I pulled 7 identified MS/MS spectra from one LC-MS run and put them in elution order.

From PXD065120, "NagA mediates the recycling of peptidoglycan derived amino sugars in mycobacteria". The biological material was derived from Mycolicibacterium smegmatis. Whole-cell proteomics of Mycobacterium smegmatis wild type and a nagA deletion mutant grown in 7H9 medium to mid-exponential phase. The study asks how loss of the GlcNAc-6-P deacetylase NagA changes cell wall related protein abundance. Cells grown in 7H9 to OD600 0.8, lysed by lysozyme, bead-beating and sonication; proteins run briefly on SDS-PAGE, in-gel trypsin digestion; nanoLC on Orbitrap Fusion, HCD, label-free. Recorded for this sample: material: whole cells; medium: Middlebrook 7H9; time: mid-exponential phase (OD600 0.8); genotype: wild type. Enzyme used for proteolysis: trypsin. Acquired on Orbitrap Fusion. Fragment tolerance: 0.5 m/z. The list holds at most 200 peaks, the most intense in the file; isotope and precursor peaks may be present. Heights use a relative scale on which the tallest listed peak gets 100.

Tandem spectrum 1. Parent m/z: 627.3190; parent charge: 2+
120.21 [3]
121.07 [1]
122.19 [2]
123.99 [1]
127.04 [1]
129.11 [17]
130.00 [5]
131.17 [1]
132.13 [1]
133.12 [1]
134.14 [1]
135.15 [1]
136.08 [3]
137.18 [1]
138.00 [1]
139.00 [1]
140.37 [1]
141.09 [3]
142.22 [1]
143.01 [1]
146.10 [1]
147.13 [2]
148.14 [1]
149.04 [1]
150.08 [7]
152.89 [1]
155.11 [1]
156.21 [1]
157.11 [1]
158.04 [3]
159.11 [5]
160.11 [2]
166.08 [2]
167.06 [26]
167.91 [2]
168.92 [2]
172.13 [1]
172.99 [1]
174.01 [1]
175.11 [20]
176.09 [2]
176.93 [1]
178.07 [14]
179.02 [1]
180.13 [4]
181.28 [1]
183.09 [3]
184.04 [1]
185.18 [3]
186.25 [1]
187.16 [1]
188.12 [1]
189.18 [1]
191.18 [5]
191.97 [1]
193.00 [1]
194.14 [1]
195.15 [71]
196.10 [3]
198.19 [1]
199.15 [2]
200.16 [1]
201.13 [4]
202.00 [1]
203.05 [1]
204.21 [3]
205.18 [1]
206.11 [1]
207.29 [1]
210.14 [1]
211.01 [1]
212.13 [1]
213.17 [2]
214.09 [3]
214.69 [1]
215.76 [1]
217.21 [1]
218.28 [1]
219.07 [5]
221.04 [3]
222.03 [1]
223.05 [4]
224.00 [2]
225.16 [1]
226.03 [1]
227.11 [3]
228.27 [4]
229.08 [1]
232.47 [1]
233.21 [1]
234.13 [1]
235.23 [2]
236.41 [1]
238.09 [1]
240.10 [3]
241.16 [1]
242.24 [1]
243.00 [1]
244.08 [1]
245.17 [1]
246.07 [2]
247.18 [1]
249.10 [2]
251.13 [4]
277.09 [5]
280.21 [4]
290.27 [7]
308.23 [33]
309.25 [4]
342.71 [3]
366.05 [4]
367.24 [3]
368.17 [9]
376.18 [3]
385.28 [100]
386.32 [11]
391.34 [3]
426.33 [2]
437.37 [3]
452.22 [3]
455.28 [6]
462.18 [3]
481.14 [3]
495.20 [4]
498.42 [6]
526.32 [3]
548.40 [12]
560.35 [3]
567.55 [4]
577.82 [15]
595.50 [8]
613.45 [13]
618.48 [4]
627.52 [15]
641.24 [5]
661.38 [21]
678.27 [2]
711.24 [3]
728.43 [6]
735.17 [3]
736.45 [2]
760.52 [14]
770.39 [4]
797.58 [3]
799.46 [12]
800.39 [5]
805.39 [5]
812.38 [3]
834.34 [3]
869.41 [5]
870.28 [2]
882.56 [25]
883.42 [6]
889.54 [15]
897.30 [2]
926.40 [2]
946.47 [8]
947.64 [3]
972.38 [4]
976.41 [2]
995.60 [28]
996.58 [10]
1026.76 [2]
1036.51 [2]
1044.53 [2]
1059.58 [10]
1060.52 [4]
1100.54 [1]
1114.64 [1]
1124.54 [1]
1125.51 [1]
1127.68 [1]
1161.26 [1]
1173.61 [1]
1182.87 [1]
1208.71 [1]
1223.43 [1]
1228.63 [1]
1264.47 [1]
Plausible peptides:
  GHLM(+15.99)ADIDPLR, 99%
Assigned peaks:
y3+	385.28
b2+	195.15
b3+	308.23
a2+	167.06
y1+	175.11
b2-NH3+	178.07
y5+	613.45
y7+	799.46
y3+ M+1	386.32
y9+	1059.58
y3-NH3+	368.17
y8+	946.47
b3-H2O+	290.27
b4+	455.28
y6+	728.43
b6+	641.24
y7+ M+1	800.39
b8+	869.41
y9+ M+1	1060.52
a3+	280.21
b5+	526.32
y8+ M+1	947.64
b8+ M+1	870.28

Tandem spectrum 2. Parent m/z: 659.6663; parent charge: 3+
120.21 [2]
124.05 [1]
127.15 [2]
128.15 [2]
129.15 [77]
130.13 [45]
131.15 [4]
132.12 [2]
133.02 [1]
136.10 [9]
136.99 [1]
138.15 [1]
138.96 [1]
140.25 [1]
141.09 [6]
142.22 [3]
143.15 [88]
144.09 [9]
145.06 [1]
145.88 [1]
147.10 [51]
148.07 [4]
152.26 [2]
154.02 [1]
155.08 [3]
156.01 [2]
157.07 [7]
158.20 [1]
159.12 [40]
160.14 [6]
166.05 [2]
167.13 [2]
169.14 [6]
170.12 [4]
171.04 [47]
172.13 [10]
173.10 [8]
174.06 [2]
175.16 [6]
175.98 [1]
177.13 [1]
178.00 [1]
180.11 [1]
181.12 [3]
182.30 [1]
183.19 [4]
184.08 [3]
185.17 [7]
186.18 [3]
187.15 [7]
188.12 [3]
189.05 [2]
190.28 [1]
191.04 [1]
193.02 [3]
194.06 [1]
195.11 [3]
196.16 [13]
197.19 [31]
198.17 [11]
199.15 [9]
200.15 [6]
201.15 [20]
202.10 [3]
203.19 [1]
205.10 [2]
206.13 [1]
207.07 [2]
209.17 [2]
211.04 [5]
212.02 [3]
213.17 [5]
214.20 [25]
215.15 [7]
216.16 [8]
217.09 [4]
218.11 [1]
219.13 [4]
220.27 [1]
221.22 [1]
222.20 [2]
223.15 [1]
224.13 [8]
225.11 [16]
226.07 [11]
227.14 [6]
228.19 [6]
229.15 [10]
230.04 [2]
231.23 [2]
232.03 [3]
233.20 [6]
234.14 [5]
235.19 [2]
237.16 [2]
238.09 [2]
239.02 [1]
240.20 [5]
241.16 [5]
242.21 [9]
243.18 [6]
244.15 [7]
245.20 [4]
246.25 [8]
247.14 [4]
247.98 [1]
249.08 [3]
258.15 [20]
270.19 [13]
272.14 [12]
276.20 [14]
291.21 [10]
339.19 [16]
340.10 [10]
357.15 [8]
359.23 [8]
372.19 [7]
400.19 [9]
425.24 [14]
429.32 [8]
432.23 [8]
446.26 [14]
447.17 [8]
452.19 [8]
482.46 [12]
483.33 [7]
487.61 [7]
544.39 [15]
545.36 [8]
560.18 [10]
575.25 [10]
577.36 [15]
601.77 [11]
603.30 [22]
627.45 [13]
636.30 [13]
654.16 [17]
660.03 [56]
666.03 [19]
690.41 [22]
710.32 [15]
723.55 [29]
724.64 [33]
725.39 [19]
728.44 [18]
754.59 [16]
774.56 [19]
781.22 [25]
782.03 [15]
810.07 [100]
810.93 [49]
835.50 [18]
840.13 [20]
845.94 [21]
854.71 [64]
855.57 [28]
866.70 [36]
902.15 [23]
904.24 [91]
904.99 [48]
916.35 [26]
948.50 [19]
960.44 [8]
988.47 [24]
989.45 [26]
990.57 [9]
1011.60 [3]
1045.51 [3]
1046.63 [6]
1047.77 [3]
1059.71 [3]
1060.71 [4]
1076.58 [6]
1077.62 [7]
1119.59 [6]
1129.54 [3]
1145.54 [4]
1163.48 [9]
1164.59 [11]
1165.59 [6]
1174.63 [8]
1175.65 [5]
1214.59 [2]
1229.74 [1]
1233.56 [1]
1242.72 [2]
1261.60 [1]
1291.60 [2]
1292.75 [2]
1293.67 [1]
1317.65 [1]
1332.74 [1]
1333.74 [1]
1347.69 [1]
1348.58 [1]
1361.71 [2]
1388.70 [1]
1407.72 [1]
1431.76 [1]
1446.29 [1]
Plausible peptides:
  QLDITDKSQIEEMGIEK, 99%
Assigned peaks:
y1-H2O+	129.15
y1+	147.10
a2+	214.20
y2-H2O+	258.15
y8+	948.50
y7+	835.50
b3-H2O+	339.19
y13++	754.59
b2-NH3+	225.11
y5+	577.36
y2+	276.20
y4+	446.26
b11-H2O++	627.45
b11++	636.30
y5-NH3+	560.18
y10+	1163.48
b2+	242.21
b2-H2O+ or y4++	224.13
b3+	357.15
y3-NH3+	372.19
y9+	1076.58
y11+	1291.60
y11+ M+1	1292.75

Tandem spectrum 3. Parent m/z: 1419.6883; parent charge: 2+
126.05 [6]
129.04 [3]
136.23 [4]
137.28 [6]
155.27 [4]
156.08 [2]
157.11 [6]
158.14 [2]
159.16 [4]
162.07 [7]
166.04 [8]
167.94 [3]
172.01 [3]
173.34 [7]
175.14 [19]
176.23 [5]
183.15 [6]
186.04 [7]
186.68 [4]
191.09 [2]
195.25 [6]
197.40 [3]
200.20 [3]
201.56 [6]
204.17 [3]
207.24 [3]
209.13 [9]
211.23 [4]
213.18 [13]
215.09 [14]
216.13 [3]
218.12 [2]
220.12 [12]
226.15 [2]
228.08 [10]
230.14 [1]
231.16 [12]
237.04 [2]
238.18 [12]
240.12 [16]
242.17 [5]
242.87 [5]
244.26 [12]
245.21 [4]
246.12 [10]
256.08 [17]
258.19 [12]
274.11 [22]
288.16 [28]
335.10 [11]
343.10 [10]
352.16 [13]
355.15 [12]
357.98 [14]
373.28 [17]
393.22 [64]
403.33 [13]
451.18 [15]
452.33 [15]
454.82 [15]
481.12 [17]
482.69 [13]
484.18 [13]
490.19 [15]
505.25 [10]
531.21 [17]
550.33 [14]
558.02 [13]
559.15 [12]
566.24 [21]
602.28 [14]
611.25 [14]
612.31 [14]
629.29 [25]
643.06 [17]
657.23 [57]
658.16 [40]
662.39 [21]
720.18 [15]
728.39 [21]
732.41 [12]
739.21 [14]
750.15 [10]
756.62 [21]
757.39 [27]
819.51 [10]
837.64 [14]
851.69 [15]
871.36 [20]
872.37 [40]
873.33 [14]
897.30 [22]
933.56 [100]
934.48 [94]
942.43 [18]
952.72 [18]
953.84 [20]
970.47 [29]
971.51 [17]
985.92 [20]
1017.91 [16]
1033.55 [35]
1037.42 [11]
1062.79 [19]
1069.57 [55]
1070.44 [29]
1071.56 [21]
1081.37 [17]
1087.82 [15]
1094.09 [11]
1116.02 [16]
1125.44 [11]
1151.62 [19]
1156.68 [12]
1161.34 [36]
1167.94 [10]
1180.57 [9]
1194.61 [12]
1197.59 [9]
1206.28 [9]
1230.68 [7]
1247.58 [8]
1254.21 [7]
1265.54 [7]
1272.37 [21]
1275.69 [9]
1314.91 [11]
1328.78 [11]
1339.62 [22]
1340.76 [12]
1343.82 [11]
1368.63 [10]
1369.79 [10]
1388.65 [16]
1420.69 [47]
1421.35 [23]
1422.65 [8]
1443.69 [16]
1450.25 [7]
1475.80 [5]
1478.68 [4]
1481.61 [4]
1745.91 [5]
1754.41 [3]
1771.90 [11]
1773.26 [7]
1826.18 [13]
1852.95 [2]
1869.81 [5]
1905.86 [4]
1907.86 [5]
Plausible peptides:
  DGTFVHVDVVPETHKEDPTGIGDAFR, 90%
Assigned peaks:
y9+	933.56
y3+	393.22
b6+	657.23
b10+	1069.57
b10+ M+1	1070.44
b9+	970.47
a6+	629.29
b3+	274.11
a7+	728.39
b8+	871.36
y1+	175.14
a9+	942.43
b9+ M+1	971.51
b3-H2O+	256.08
a3+	246.12
y1-H2O+	157.11
b17+	1905.86

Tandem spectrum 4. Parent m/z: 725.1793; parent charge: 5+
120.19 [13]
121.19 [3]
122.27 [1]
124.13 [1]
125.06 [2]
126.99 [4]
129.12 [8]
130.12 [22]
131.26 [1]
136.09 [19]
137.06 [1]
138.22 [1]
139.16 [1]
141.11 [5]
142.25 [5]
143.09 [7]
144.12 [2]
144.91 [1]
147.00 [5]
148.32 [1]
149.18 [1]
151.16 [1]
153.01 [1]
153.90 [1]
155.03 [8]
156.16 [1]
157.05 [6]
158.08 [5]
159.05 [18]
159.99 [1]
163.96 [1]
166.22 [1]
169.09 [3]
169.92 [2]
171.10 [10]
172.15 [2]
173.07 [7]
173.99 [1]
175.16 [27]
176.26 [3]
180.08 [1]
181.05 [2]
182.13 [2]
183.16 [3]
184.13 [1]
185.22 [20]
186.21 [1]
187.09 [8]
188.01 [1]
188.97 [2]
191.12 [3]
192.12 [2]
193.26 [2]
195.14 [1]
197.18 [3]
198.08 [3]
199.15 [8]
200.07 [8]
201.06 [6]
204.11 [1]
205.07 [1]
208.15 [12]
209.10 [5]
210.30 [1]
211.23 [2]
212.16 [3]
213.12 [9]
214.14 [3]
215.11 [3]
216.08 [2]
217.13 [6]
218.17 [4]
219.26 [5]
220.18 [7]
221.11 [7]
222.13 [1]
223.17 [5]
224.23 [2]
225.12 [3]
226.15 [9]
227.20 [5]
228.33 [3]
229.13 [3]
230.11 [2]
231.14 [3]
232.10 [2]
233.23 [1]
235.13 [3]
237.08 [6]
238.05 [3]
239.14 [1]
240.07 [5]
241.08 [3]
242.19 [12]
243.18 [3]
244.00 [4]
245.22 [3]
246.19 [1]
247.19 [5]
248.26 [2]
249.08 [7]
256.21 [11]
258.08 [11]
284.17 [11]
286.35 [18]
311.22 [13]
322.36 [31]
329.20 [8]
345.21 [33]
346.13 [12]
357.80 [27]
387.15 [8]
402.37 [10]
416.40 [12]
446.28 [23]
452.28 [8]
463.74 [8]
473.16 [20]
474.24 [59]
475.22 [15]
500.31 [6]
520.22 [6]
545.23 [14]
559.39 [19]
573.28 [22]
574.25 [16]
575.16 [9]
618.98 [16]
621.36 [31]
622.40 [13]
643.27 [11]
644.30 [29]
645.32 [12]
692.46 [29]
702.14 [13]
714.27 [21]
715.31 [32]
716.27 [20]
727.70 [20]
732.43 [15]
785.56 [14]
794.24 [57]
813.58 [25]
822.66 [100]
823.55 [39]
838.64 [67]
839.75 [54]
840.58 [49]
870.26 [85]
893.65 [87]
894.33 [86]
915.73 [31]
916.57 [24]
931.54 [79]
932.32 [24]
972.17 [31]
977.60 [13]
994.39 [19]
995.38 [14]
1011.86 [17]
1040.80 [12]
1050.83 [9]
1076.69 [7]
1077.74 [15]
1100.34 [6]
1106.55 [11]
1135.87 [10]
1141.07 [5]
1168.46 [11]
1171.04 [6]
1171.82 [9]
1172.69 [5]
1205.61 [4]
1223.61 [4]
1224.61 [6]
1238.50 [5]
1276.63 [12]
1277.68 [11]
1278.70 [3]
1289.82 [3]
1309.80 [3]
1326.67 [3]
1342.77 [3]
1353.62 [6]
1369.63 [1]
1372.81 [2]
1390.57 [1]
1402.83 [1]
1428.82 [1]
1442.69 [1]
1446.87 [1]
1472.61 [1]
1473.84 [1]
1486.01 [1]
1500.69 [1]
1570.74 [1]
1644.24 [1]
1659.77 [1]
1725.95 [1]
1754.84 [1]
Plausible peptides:
  QPQHVAAVLAGLREPAGPWGPGRPTEAADAFEAVR, 99%
Assigned peaks:
y16++	822.66
y26+++	893.65
y25+++	870.26
y27+++	931.54
y4+	474.24
y15++	794.24
y3+	345.21
y17++ or b27+++	915.73
y5+	621.36
b6-NH3+	644.30
y6+	692.46
y1+	175.16
b5-NH3+	573.28
b4-H2O+ or b9++	473.16
imm W	159.05
y30+++	1011.86
b7+	732.43
y4+ M+1	475.22
b29+++	977.60
y5++	311.22
y5+ M+1	622.40
imm F	120.19
b8++	416.40
y12+	1276.63
b6-NH3+ M+1	645.32
b2-H2O+	208.15
y18+++ or b6-H2O+	643.27
y2-H2O+	256.21
y12+ M+1	1277.68
b2+	226.15
y21++	1076.69
y22++	1141.07
a2+	198.08

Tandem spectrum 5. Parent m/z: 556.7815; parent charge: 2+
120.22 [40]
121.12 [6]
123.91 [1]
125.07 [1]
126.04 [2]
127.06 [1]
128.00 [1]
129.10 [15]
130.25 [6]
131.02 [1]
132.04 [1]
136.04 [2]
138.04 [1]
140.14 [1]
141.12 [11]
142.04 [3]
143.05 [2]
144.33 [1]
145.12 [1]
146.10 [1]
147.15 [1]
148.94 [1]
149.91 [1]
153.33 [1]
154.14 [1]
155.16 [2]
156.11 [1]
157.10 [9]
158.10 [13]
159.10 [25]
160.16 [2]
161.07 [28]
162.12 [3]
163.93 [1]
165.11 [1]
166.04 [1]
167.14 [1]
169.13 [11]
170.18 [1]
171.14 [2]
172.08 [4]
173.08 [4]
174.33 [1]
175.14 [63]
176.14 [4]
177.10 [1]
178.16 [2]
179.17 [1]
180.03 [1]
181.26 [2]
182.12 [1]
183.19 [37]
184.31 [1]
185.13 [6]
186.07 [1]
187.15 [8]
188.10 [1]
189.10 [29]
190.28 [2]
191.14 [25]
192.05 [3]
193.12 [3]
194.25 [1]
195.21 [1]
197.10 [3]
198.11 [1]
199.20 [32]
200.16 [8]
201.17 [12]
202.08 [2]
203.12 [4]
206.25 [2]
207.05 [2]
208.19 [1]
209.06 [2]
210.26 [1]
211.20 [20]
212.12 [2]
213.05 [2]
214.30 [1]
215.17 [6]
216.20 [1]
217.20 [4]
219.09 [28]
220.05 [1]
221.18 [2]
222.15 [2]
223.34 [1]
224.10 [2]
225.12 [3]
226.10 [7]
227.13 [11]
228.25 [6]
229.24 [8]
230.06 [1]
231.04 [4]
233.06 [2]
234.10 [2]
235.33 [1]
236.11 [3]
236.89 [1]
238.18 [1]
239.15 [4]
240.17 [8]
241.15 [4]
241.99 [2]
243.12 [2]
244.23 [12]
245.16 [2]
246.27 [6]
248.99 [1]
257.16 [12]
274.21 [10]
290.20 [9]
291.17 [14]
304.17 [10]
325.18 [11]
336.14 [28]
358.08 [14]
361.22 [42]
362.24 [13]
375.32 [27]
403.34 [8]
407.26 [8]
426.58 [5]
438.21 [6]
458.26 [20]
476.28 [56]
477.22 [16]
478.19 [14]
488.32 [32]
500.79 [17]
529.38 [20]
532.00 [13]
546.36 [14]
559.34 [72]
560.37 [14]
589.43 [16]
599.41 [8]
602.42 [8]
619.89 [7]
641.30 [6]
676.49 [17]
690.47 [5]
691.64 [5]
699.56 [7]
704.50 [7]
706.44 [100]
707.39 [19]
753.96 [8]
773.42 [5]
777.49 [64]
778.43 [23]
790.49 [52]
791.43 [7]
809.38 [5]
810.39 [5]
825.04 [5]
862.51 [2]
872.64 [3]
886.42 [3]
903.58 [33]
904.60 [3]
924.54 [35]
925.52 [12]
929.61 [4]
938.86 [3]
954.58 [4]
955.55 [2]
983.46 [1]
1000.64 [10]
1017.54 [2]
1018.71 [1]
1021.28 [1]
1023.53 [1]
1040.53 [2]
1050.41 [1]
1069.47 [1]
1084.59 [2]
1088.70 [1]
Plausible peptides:
  GMFAFAIAER, 99%
Assigned peaks:
y6+	706.44
y5+	559.34
y7+	777.49
y1+	175.14
imm F	120.22
y8+	924.54
y4+	488.32
b2+	189.10
a2+	161.07
b3+	336.14
y3+	375.32
y7+ M+1	778.43
y6+ M+1	707.39
y5+ M+1	560.37
y1-NH3+	158.10
y8+ M+1	925.52
y2+	304.17
y1-H2O+	157.10
b4+	407.26
b8+	809.38
b2-H2O+	171.14

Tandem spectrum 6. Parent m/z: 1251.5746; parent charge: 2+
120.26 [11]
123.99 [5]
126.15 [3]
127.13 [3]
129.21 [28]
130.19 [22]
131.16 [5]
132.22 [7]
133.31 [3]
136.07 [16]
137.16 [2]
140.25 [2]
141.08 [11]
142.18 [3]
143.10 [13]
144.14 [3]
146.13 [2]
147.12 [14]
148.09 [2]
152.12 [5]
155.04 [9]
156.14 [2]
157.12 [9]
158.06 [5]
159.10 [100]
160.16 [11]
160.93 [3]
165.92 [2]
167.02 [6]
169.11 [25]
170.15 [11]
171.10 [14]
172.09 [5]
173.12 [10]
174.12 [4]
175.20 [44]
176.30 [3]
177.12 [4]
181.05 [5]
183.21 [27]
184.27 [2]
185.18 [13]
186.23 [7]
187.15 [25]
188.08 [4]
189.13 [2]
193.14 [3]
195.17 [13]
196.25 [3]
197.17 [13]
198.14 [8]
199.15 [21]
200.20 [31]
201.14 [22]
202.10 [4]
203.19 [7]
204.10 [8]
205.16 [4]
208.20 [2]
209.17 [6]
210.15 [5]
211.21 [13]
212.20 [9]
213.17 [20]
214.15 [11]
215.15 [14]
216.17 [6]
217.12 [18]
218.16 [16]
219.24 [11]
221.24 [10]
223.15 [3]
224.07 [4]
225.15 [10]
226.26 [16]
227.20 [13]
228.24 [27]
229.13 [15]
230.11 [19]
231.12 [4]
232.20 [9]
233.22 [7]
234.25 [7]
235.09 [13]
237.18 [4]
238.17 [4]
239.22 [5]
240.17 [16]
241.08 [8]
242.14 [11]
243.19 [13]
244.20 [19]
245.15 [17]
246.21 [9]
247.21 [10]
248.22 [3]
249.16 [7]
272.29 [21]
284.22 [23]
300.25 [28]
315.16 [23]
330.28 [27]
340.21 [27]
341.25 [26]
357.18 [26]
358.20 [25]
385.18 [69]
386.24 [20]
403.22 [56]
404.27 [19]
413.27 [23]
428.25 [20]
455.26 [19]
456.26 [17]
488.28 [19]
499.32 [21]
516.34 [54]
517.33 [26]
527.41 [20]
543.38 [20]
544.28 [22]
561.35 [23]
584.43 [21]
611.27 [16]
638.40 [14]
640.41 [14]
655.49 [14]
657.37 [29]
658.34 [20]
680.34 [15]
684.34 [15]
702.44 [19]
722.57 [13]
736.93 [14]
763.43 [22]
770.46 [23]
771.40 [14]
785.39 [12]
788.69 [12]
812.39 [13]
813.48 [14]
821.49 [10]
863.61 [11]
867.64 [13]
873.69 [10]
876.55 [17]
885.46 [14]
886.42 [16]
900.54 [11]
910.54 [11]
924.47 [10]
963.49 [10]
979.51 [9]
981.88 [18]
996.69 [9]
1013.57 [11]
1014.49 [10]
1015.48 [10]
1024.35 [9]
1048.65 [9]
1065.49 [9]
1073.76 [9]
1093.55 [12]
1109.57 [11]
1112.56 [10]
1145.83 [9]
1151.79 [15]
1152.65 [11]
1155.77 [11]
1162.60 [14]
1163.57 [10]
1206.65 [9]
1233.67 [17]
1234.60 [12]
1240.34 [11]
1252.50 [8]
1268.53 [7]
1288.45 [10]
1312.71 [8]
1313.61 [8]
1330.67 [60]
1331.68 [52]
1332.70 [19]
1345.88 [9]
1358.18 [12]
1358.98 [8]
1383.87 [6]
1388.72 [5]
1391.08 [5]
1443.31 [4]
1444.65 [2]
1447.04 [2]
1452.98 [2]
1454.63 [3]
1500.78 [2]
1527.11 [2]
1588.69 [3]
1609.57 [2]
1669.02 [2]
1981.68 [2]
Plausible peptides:
  DTWLWQDNIPAGNDLSDDEVAK, 99%
Assigned peaks:
imm W	159.10
b3-H2O+	385.18
y13+	1330.67
b3+	403.22
b4+	516.34
y13+ M+1	1331.68
y2-H2O+	200.20
y3-NH3+	300.25
y1-H2O+	129.21
y5+	561.35
y5-NH3+	544.28
y7+	763.43
b2-H2O+	199.15
b3-H2O+ M+1	386.24
y4-H2O+	428.25
b3+ M+1	404.27
b5+	702.44
a4+	488.28
b2+	217.12
y8+	876.55
y12+	1233.67
b5-H2O+	684.34
y11+	1162.60
b6-NH3+	813.48
y1+	147.12
b6-H2O+	812.39
y14++	722.57
y12+ M+1	1234.60
y11+ M+1	1163.57

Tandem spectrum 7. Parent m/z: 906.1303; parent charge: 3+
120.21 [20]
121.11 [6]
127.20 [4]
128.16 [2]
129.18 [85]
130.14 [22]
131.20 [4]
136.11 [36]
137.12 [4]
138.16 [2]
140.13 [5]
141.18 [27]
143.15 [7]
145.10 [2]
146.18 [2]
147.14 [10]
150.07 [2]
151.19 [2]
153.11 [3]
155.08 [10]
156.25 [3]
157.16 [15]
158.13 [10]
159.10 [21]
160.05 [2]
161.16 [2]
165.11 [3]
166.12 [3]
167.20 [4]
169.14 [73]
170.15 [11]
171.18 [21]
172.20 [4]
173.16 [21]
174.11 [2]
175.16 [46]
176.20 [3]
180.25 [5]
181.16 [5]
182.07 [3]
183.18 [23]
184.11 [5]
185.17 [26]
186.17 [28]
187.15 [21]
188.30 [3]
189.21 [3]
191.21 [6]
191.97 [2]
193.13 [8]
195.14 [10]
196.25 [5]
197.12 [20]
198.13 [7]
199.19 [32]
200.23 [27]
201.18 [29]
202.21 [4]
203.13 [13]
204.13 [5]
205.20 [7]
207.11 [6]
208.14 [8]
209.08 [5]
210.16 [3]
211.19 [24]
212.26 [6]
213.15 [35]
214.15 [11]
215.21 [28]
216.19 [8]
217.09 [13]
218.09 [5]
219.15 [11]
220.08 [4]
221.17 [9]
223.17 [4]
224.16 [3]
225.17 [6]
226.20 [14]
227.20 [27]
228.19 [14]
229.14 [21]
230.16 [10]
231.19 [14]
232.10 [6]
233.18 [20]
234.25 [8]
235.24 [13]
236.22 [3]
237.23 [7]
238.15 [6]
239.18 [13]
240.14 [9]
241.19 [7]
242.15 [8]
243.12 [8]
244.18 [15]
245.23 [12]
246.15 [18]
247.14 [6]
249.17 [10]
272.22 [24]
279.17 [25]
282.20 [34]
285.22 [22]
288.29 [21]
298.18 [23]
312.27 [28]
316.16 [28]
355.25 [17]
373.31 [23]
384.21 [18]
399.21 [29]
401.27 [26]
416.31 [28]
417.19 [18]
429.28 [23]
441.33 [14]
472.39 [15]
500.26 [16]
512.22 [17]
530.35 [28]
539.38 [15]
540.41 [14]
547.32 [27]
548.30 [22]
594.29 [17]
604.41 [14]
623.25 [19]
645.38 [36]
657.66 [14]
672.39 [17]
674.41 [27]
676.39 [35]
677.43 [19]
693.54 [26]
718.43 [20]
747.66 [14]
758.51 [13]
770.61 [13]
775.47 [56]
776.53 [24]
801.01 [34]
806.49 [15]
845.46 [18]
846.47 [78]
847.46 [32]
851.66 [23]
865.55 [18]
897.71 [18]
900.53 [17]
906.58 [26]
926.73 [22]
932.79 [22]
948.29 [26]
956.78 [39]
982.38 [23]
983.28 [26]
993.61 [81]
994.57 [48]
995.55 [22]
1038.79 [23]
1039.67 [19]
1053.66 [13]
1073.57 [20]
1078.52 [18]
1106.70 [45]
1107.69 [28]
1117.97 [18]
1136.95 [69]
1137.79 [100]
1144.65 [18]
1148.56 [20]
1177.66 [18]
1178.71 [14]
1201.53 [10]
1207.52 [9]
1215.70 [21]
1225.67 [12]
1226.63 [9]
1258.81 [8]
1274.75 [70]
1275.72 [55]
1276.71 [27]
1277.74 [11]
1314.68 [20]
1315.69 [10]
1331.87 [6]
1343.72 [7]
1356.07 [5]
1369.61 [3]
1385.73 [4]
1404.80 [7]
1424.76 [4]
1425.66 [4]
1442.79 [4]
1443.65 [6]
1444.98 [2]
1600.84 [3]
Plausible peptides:
  ETADLLQHTSFAQPALFAVEMGLAR, 99%
Assigned peaks:
y9+	993.61
y8+	846.47
y12+	1274.75
y7+	775.47
y12+ M+1	1275.72
y9+ M+1	994.57
y1+	175.16
y10+	1106.70
y6+	676.39
b2-H2O+	213.15
y8+ M+1	847.46
b5+ or y5-NH3+	530.35
y10+ M+1	1107.69
y4+	416.31
y5+	547.32
y7+ M+1	776.53
y2-NH3+	229.14
imm F	120.21
b12+	1314.68
y6+ M+1	677.43
y11+	1177.66
y2+	246.15
y1-H2O+	157.16
b2+	231.19
y11+ M+1	1178.71
a2+	203.13
b14++	770.61
b11-H2O+	1225.67
b12+ M+1	1315.69
y3++	180.25
b13+	1442.79
b13-H2O+	1424.76
b13-H2O+ M+1	1425.66
y13-NH3+	1385.73